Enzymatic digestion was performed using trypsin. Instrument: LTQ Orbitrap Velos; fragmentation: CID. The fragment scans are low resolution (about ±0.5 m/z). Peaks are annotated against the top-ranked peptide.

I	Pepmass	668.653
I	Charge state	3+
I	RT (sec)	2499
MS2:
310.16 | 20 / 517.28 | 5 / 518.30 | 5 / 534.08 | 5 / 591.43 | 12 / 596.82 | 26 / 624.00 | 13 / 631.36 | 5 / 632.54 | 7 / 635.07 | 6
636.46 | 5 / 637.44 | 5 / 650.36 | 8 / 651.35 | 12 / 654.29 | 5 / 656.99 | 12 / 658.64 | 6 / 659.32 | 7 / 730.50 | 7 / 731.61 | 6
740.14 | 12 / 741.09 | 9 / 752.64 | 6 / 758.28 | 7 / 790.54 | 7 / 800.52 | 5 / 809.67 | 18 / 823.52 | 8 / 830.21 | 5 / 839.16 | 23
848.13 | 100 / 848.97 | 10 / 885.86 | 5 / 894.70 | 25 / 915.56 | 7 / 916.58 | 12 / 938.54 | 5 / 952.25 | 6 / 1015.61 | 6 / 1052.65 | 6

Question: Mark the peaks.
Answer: 310.16 y2 +YK; 637.44 y5 +LVD; 823.52 y6 +W; 938.54 y7 +D; 1052.65 y8 +N; 624.00 y10++ +GH; 752.64 y12++ +KE; 809.67 y13++ +N; 894.70 y15++ +GL; 596.82 y15+++; 758.28 b7; 591.43 b11++; 790.54 b14++ +WLV; 848.13 b15++ +D; 839.16 b15-H2O++

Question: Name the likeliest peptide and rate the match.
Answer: TDGLNKEGHNDWLVDYK
Confidence in the match: 99%